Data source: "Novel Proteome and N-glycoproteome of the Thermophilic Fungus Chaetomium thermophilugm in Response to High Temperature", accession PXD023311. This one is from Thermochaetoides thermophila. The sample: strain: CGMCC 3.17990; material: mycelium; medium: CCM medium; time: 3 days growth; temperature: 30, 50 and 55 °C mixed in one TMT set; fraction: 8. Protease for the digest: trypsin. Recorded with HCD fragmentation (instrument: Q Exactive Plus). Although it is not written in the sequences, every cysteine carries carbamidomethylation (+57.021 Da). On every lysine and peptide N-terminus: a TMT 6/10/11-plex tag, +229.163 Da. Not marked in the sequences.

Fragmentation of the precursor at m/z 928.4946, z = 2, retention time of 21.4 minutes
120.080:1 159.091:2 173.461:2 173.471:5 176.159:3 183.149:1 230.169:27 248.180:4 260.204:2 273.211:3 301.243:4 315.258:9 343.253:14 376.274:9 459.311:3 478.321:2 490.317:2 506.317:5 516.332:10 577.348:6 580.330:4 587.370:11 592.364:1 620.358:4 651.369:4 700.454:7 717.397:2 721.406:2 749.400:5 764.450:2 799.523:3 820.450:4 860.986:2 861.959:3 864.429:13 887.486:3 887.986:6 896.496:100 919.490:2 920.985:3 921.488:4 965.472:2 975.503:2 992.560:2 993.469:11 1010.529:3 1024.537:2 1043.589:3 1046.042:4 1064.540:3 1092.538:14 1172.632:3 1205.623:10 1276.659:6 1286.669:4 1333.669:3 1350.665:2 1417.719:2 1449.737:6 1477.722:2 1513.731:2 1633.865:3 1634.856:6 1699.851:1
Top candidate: IYNEDEVIAGM[Oxidation]K - 0.99
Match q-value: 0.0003
Protein's organism: Chaetomium thermophilum
Precursor neutral mass: 1854.975 Da
Assigned peaks:
cleaved tag: 230.169
a1: 315.258
b1: 343.253
y1: 376.274
y2-CH4SO: 459.311
a2: 478.321
b2: 506.317
y3-CH4SO: 516.332
y3: 580.330
y4-CH4SO: 587.370
a3: 592.364
b3: 620.358
y4: 651.369
y5-CH4SO: 700.454
a4: 721.406
b4: 749.400
y5: 764.450
y6-CH4SO: 799.523
b5: 864.429
precursor-CH4SO++: 896.496
precursor-H2O++: 919.490
a6: 965.472
y7: 992.560
b6: 993.469
y8-CH4SO: 1043.589
a7: 1064.540
b7: 1092.538
y9-CH4SO: 1172.632
b8: 1205.623
b9: 1276.659
y10-CH4SO: 1286.669
b10: 1333.669
y10: 1350.665
y11-CH4SO: 1449.737
y11: 1513.731